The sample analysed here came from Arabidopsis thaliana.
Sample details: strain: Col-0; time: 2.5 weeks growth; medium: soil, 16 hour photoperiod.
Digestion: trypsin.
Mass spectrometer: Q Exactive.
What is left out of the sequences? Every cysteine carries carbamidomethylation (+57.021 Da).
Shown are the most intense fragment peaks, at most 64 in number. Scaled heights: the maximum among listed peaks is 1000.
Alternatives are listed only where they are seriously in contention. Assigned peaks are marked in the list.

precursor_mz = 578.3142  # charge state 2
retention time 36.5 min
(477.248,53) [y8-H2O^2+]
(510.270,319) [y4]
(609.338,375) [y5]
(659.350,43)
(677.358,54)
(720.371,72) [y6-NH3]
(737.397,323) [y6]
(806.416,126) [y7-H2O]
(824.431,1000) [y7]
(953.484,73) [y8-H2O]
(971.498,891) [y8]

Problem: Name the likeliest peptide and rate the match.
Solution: ALFSQVTSRF, probability 99%

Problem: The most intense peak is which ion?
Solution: m/z 824.431 is labelled y7, which refers to the last 7 residues (SQVTSRF), charge 1+.